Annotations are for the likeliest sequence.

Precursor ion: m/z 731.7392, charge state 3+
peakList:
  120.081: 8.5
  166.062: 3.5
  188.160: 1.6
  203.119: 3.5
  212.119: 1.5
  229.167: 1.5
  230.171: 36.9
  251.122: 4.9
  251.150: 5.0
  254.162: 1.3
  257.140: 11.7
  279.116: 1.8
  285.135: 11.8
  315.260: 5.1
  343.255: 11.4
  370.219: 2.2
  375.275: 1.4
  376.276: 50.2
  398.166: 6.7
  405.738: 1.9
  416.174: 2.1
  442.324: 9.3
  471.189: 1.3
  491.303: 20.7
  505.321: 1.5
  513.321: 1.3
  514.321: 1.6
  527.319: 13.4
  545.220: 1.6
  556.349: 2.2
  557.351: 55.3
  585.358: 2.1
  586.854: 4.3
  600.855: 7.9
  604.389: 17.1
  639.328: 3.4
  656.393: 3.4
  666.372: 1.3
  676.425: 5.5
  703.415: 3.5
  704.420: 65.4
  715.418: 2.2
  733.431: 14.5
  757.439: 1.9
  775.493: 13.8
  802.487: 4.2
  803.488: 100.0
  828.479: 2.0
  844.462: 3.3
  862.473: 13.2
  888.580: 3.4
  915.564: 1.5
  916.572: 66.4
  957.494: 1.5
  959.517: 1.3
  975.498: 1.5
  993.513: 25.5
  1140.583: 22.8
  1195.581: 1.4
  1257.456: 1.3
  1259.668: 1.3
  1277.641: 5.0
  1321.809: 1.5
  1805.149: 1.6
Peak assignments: 376.276 [y1 +K[+229.1629]] | 491.303 [y2 +D] | 604.389 [y3 +I] | 733.431 [y4 +E] | 862.473 [y5 +E] | 993.513 [y6 +M] | 1140.583 [y7 +F] | 1277.641 [y8 +H] | 639.328 [y8(2+)] | 343.255 [b1 +[+229.1629]-L] | 442.324 [b2 +V] | 557.351 [b3 +D] | 704.420 [b4 +F] | 803.488 [b5 +V] | 916.572 [b6 +I] | 527.319 [b7(2+) +H] | 600.855 [b8(2+) +F] | 666.372 [b9(2+) +M] | 715.418 [y4-H2O] | 844.462 [y5-H2O] | 975.498 [y6-H2O] | 315.260 [a1] | 676.425 [a4] | 775.493 [a5] | 888.580 [a6] | 251.122 [internal FM-CO] | 251.150 [internal IH] | 257.140 [internal HF-CO] | 279.116 [internal FM] | 285.135 [internal HF] | 416.174 [internal HFM] | 545.220 [internal HFME] | 120.081 [imm(F)] | 230.171 [tag ion]
First choice: [+229.1629]-LVDFVIHFMEEIDK[+229.1629]
Estimated confidence: very strong
Modifications: a TMT 6/10/11-plex tag on the N-terminus and a TMT 6/10/11-plex tag on K14; Formula: C97[13C]8H163N19[15N]2O27S; Theoretical neutral mass: 2192.1957 Da; Share of listed intensity explained: 90%; Bond coverage: 13 of 13; From protein: Actin-related protein 2/3 complex subunit 4 (ARPC4, P59998); Protein positions: 131-144; Order taken from the database: none

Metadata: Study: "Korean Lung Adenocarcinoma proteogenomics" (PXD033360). organism=Homo sapiens. Experimental condition: material: lung tissue; clinical group: never-smoker lung adenocarcinoma without EGFR or ALK alteration; extract: tryptic peptides, high-pH reversed-phase fraction, global proteome; fraction: 20. The digesting enzyme was trypsin. Mass spectrometer: Q Exactive. Fragmentation method: HCD.